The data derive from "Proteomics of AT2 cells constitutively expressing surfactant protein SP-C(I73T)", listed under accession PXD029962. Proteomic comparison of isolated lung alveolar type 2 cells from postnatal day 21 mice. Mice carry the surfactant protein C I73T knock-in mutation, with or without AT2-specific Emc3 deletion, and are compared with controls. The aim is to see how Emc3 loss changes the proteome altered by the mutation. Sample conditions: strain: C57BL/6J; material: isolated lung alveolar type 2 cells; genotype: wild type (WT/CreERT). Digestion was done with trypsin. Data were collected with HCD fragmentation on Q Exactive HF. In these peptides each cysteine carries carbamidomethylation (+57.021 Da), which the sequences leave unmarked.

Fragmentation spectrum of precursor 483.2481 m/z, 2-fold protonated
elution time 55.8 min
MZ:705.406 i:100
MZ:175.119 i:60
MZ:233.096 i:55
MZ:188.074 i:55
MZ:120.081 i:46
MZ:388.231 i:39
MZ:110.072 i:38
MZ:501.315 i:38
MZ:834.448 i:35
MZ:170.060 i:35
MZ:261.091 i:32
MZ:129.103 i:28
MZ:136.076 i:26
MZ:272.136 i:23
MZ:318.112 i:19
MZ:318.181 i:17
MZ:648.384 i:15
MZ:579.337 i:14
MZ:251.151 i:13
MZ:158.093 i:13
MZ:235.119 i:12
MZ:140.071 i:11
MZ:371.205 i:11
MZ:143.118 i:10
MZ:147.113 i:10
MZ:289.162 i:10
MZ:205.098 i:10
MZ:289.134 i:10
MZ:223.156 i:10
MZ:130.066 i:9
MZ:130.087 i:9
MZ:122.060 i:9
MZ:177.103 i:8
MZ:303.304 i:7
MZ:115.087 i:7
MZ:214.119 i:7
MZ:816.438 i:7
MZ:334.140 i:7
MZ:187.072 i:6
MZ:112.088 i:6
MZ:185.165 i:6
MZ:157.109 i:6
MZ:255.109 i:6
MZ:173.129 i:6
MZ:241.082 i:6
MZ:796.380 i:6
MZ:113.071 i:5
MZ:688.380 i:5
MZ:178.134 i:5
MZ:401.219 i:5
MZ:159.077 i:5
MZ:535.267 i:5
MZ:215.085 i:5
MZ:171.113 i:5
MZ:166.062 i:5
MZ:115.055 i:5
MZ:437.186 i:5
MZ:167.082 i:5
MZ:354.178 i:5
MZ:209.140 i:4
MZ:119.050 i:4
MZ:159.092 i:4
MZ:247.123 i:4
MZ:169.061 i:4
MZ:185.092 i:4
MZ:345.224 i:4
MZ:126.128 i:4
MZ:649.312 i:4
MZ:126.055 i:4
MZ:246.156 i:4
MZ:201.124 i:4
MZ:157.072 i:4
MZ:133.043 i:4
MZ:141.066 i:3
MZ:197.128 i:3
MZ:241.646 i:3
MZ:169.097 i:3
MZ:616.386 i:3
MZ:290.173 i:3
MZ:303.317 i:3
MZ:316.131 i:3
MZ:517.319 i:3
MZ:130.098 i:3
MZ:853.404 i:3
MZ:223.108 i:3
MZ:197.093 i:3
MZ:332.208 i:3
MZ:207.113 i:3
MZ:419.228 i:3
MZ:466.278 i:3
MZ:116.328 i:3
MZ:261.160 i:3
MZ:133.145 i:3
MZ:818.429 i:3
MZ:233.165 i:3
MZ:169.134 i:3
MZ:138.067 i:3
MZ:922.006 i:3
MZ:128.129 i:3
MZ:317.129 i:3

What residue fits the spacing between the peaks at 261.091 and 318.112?
Between the peaks lies a gap of 57.021, matching glycine (G), for which the residue mass is 57.021.

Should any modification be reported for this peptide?
None to report.

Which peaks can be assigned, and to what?
y1 at 175.12, y2 at 289.16, y3 at 388.23, y4 at 501.32, y5 at 648.38, y6 at 705.41, y7 at 834.45, b2 at 261.09, b3 at 318.11, y1-H2O at 157.11, y1-NH3 at 158.09, y2-NH3 at 272.14, y3-NH3 at 371.21, y6-NH3 at 688.38, y7-H2O at 816.44, a2 at 233.10, int EG-CO at 159.08, int EG-H2O at 169.06, int GF-CO at 177.10, int EG at 187.07, int GF at 205.10, int VN at 214.12, int FI-CO at 233.17, int FI at 261.16, int EGF-H2O at 316.13, int GFI at 318.18, int EGF at 334.14, imm. R-NH3 at 112.09, imm. F at 120.08

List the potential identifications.
MEGFIVNR [near certain, 99%]

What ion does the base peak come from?
The identity of the m/z 705.406 peak is y6: the last 6 residues (GFIVNR), charge 1+.